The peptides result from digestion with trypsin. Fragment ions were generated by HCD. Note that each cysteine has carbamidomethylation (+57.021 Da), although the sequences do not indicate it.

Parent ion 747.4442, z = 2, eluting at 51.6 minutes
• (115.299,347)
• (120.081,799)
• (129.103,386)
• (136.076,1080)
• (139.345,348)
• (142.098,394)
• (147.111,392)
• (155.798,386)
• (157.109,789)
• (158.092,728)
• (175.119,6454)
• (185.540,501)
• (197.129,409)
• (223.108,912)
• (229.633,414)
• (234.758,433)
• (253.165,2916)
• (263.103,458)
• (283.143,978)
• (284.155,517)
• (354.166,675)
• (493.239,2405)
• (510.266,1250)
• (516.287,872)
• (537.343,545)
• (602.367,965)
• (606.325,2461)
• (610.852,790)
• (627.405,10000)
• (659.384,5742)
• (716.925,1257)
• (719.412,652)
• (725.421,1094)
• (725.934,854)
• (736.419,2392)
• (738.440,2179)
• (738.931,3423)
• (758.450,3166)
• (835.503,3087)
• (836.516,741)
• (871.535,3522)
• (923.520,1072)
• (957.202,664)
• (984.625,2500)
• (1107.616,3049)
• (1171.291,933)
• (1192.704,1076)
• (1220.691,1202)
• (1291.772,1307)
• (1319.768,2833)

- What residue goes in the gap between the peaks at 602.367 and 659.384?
  Observed difference: 57.017. Matching residue: glycine (G). Residue mass: 57.021.

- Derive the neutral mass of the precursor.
  Take the m/z, subtract 1.00728, multiply what remains by 2, and you get 1492.874 Da.

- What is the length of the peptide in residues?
  It contains 13 residues.

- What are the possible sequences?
  #1 [Gln->pyro-Glu]-QELRILVGTNLVR (0.99)

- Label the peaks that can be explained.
  y11^2+ = 627.405, y1 = 175.119, y6 = 659.384, y8 = 871.535, precursor-NH3^2+ = 738.931, y7 = 758.450, b7 = 835.503, b10 = 1107.616, b12 = 1319.768, y9 = 984.625, b5-NH3 = 606.325, b4-NH3 = 493.239, precursor-H2O^2+ = 738.440, a12 = 1291.772, b4 = 510.266, b11 = 1220.691, a11 = 1192.704, y5 = 602.367, b11^2+ = 610.852, y1-H2O = 157.109, y1-NH3 = 158.092, b3 = 354.166, b6-NH3 = 719.412

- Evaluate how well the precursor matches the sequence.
  Compared with the calculated m/z (747.4436), the error amounts to +0.9 ppm.

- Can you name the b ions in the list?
  b3, b4, b7, b10, b11 and b12.